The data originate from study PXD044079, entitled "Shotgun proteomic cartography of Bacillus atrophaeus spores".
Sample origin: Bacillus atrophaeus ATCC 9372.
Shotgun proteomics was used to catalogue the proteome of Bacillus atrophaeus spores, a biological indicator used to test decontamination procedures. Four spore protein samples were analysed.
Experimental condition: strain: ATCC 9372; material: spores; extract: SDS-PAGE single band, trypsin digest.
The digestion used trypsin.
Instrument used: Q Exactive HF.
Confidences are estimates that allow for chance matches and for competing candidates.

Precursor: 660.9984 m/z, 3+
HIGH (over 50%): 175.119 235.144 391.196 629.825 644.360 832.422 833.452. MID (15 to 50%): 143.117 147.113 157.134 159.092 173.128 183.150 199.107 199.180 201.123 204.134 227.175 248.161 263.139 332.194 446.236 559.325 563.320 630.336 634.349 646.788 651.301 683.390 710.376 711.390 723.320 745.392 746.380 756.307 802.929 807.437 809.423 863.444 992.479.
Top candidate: YVQVKEEIC(cam)SWINQGK (confidence 99%)
Elemental formula: C88H137N23O27S
Precursor mass error: -2.1 ppm
Matched intensity: 37%
Species: Bacillus atrophaeus
Precursor neutral mass: 1979.973 Da
Order taken from the database: Y1-V2, K5-I8
Ion assignments: y1 (147.11); immonium W (159.09); y2 (204.13); a2 (235.14); b2 (263.14); y3 (332.19); b3 (391.20); y4 (446.24); y5 (559.33); y6 (745.39); y12++ (746.38); y7 (832.42); y8 (992.48)